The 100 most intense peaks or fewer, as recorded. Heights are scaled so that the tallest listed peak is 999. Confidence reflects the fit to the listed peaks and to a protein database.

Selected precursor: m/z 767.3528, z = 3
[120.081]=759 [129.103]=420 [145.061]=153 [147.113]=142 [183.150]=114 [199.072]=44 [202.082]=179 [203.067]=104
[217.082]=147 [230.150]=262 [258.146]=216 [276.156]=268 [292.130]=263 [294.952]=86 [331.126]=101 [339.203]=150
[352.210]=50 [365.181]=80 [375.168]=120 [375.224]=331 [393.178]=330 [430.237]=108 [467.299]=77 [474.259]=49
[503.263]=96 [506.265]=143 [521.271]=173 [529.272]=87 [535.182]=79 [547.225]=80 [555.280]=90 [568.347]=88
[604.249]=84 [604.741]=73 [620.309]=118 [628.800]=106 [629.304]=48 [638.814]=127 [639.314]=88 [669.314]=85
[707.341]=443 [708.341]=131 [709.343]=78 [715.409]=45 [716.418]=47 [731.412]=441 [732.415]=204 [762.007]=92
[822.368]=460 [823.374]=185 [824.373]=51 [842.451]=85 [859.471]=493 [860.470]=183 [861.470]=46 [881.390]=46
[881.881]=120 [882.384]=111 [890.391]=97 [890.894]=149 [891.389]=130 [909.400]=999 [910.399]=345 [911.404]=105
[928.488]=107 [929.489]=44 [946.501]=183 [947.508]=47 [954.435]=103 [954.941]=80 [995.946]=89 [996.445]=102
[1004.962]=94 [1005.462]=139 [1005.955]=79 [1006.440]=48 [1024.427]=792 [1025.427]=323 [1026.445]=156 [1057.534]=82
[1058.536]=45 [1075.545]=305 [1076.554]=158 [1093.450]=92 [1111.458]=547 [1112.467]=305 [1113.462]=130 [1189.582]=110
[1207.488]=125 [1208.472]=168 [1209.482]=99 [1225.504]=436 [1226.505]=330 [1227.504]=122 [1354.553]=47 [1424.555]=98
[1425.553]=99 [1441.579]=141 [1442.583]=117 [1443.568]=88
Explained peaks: 120.081: imm(F) | 129.103: y1-H2O | 145.061: b2 | 147.113: y1 | 199.072: SE-H2O internal | 202.082: NS internal | 203.067: SD internal | 217.082: SE internal | 230.150: TK internal | 258.146: y2-H2O | 276.156: y2 | 292.130: b3 | 331.126: SEN internal | 339.203: PIQ internal | 365.181: a4 | 375.168: b4-H2O | 375.224: y3 | 393.178: b4 | 430.237: b8²⁺ | 467.299: KPIQ internal | 503.263: b5-H2O | 506.265: y4 | 521.271: b5 | 529.272: b10-H2O²⁺ | 547.225: y10-H2O²⁺ | 555.280: PIQSE internal | 604.249: y11-H2O²⁺ | 604.741: y11-NH3²⁺ | 620.309: y5 | 638.814: b12²⁺ | 639.314: b12²⁺ 13C | 707.341: y6 | 708.341: y6 13C | 709.343: y6 13C2 | 731.412: b7 | 732.415: b7 13C | 822.368: y7 | 823.374: y7 13C | 824.373: y7 13C2 | 842.451: b8-NH3 | 859.471: b8 | 860.470: b8 13C | 861.470: b8 13C2 | 881.390: y16-H2O²⁺ | 881.881: y16-NH3²⁺ | 882.384: y16-NH3²⁺ 13C | 890.391: y16²⁺ | 890.894: y16²⁺ 13C | 891.389: y16²⁺ 13C2 | 909.400: y8 | 910.399: y8 13C | 911.404: y8 13C2 | 928.488: b9-H2O | 929.489: b9-H2O 13C | 946.501: b9 | 947.508: b9 13C | 954.435: y17²⁺ | 954.941: y17²⁺ 13C | 1004.962: y18²⁺ | 1005.462: y18²⁺ 13C | 1005.955: y18²⁺ 13C2 | 1024.427: y9 | 1025.427: y9 13C | 1057.534: b10-H2O | 1058.536: b10-H2O 13C | 1075.545: b10 | 1076.554: b10 13C | 1093.450: y10-H2O | 1111.458: y10 | 1112.467: y10 13C | 1113.462: y10 13C2 | 1189.582: b11 | 1207.488: y11-H2O | 1208.472: y11-NH3 | 1209.482: y11-NH3 13C | 1225.504: y11 | 1226.505: y11 13C | 1227.504: y11 13C2 | 1354.553: y12 | 1424.555: y13-NH3 | 1425.553: y13-NH3 13C | 1441.579: y13 | 1442.583: y13 13C
Best match: SGFTKPIQSENSDSDSNMVEK
P(correct): 99%
Competing matches: none in contention
Modified residues: none
Monoisotopic mass: 2299.0274 Da
Mass error: +4.0 ppm
Backbone bonds with an ion: 18 of 20
Residues the ladder does not order: S1-G2, P6-I7

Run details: In terms of species, the sample is from Homo sapiens. Protein digestion was performed with trypsin. Fragmented using HCD.